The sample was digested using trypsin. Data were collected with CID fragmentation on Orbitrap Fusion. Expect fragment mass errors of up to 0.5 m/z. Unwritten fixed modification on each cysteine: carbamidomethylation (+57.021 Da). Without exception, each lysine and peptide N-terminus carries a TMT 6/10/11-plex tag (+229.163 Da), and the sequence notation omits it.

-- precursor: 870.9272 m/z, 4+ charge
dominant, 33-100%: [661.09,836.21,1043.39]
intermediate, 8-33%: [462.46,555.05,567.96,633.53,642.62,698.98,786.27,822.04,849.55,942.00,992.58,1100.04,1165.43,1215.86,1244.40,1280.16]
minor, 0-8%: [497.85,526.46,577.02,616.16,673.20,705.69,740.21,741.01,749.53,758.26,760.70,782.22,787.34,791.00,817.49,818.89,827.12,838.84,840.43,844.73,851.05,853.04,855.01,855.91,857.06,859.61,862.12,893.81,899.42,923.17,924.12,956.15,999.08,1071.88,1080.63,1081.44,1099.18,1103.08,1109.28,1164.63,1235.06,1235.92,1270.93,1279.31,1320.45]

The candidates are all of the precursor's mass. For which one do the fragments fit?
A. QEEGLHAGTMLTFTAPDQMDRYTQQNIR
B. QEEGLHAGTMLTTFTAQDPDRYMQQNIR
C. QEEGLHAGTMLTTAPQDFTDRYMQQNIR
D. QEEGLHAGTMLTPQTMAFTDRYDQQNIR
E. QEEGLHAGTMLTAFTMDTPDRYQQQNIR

Answer B: QEEGLHAGTMLTTFTAQDPDRYMQQNIR.

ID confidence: 99%
Identified fragments: 462.46 is b6(2+) | 555.05 is y8(2+) | 567.96 is b9-H2O(2+) | 633.53 is b10-H2O(2+) | 642.62 is b10(2+) | 661.09 is y10(2+) | 673.20 is b4 | 698.98 is b11(2+) | 786.27 is b5 | 787.34 is b5 isotope | 924.12 is b15(2+) | 942.00 is y15(2+) or b23(3+) | 992.58 is y16(2+) | 1043.39 is y17(2+) | 1100.04 is y18(2+) | 1165.43 is y19(2+) | 1215.86 is y20(2+) | 1244.40 is y21(2+)